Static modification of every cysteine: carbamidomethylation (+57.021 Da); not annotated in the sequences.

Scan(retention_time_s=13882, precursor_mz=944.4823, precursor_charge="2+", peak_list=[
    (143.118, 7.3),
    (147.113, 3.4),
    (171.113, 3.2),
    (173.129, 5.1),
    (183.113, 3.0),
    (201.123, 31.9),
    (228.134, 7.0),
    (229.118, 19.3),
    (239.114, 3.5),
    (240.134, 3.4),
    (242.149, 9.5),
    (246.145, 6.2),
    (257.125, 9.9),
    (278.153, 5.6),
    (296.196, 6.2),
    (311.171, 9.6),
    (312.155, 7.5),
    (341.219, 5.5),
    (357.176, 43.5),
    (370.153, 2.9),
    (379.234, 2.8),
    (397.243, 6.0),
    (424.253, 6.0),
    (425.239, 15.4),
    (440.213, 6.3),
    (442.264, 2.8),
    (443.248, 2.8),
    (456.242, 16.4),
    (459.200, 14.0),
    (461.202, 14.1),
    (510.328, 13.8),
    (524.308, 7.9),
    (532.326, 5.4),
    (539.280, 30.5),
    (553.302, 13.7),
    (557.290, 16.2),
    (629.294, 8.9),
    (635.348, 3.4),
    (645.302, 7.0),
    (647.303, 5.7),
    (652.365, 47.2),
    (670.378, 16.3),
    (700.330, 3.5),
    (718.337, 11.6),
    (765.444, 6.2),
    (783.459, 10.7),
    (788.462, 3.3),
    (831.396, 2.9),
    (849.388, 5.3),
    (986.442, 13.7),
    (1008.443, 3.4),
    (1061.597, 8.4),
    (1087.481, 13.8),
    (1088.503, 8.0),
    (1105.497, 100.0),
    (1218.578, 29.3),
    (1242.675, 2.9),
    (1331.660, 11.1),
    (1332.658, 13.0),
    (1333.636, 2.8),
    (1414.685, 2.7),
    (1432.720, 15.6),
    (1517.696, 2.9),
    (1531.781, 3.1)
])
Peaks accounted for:
y2	257.125
y4	459.200
y6	645.302
y9	1008.443
y10	1105.497
y11	1218.578
y12	1331.660
y13	1432.720
y14	1531.781
b2	229.118
b3	357.176
b4	456.242
b5	557.290
b6	670.378
b7	783.459
y2-H2O	239.114
y3-H2O	370.153
y10-H2O	1087.481
b5-H2O	539.280
b6-H2O	652.365
b7-H2O	765.444
a2	201.123
int VA-CO	143.118
int VA	171.113
int QV	228.134
int LQ	242.149
int LQV	341.219
int LQVT	442.264
int PTFD	461.202
int PTFDSV	647.303
y12 13C	1332.658
Peptide: DLQVTLIPTFDSVAMHT
How sure: very strong
Mods: none | Theoretical neutral mass: 1886.9448 Da | Precursor error: +2.8 ppm | Share of listed intensity explained: 71% | Cleavages seen: 10 of 16 | Measured neutral mass: 1886.950 Da | Stretches of unproven order: D1-L2, T9-D11, S12-V13, A14-M15, H16-T17

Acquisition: The analysed material came from Homo sapiens. Recorded for this sample: material: peripheral blood mononuclear cell nuclear extract; treatment: none (nuclear proteome); extract: nuclear extract, FASP digest; method: label-free, SAX fractionation; fraction: SAX pH 6. Spectra were acquired by HCD fragmentation.